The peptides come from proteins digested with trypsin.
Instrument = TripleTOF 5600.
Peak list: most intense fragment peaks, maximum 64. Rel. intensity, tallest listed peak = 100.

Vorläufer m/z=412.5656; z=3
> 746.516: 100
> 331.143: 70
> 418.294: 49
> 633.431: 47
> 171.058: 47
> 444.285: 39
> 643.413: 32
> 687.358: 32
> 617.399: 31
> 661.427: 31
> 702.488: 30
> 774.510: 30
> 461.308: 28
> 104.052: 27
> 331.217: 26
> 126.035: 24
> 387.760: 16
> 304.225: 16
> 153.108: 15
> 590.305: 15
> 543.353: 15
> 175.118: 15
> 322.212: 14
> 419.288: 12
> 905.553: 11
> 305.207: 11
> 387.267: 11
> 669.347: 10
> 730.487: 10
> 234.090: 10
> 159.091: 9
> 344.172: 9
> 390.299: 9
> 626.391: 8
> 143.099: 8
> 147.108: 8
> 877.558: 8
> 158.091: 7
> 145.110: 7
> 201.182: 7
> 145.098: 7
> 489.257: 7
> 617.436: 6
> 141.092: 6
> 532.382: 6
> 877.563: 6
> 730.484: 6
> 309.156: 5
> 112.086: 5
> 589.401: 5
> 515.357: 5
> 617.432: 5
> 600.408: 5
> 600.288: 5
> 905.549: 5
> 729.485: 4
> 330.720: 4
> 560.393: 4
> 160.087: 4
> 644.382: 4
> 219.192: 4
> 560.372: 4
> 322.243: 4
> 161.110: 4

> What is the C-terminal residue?
Arginine, symbol R.

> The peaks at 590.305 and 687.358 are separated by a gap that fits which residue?
The observed gap, 97.053, agrees with the residue mass of proline (P), 97.053.

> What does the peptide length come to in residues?
The peptide has 7 residues.

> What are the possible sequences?
[iTRAQ8plex]-LMPTQWR
ID confidence: almost certain, 99%
Other candidates: none

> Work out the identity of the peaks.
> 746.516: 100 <none>
> 331.143: 70 <none>
> 418.294: 49 <b1>
> 633.431: 47 <none>
> 171.058: 47 <none>
> 444.285: 39 <none>
> 643.413: 32 <none>
> 687.358: 32 <y5>
> 617.399: 31 <none>
> 661.427: 31 <none>
> 702.488: 30 <none>
> 774.510: 30 <none>
> 461.308: 28 <none>
> 104.052: 27 <imm(M)>
> 331.217: 26 <none>
> 126.035: 24 <none>
> 387.760: 16 <none>
> 304.225: 16 <none>
> 153.108: 15 <none>
> 590.305: 15 <y4>
> 543.353: 15 <none>
> 175.118: 15 <y1>
> 322.212: 14 <none>
> 419.288: 12 <none>
> 905.553: 11 <none>
> 305.207: 11 <none>
> 387.267: 11 <none>
> 669.347: 10 <y5-H2O>
> 730.487: 10 <none>
> 234.090: 10 <none>
> 159.091: 9 <imm(W)>
> 344.172: 9 <y2-NH3>
> 390.299: 9 <a1>
> 626.391: 8 <none>
> 143.099: 8 <none>
> 147.108: 8 <none>
> 877.558: 8 <none>
> 158.091: 7 <y1-NH3>
> 145.110: 7 <none>
> 201.182: 7 <none>
> 145.098: 7 <none>
> 489.257: 7 <y3>
> 617.436: 6 <none>
> 141.092: 6 <none>
> 532.382: 6 <none>
> 877.563: 6 <none>
> 730.484: 6 <none>
> 309.156: 5 <none>
> 112.086: 5 <imm(R-NH3)>
> 589.401: 5 <none>
> 515.357: 5 <none>
> 617.432: 5 <none>
> 600.408: 5 <none>
> 600.288: 5 <none>
> 905.549: 5 <none>
> 729.485: 4 <none>
> 330.720: 4 <none>
> 560.393: 4 <none>
> 160.087: 4 <none>
> 644.382: 4 <none>
> 219.192: 4 <none>
> 560.372: 4 <none>
> 322.243: 4 <none>
> 161.110: 4 <none>

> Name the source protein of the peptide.
Cell division cycle 5-like protein (Cdc5l, Q6A068), residues 77 to 83; number of other genes with the same peptide: 5.

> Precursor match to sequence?
The mass error is -4.0 ppm, as the calculated m/z is 412.5672.